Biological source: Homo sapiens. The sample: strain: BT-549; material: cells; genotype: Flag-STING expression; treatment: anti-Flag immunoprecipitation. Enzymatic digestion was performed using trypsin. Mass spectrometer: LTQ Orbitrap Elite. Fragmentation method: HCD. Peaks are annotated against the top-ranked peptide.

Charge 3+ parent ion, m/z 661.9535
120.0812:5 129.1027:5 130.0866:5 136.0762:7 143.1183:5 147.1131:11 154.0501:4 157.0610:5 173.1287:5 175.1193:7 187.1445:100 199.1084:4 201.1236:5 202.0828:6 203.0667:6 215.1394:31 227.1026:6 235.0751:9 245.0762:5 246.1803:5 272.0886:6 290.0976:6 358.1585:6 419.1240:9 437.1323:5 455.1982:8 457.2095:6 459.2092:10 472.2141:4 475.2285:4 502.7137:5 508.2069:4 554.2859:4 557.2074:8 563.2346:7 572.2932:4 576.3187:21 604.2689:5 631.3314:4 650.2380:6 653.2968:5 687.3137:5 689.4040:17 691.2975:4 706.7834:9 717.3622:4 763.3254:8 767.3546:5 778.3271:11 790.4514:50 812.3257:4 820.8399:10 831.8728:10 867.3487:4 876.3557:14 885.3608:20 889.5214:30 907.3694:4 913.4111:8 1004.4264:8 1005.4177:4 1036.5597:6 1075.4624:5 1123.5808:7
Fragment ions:
y(1): 175.1193
y(4): 563.2346
y(5): 691.2975
y(6): 778.3271
y(7): 907.3694
y(8): 1004.4264
y(8)++: 502.7137
y(9): 1075.4624
y(11)++: 650.2380
y(12)++: 706.7834
y(13)++: 763.3254
y(14)++: 820.8399
y(15)++: 885.3608
b(2): 215.1394
b(4): 459.2092
b(5): 572.2932
y(14)-NH3++: 812.3257
y(15)-H2O++: 876.3557
b(5)-H2O: 554.2859
a(2): 187.1445
internal-PE-CO: 199.1084
internal-PE: 227.1026
internal-ED: 245.0762
internal-LED: 358.1585
Match: TLEDILADAPESQNNC(+57.02)R, carrying a calcium ion in place of two protons (+37.947 Da) at an undetermined site (0.90)
Protein: Stimulator of interferon genes protein (STING1, Q86WV6); Protein positions: 294-310; Precursor neutral mass: 1982.839 Da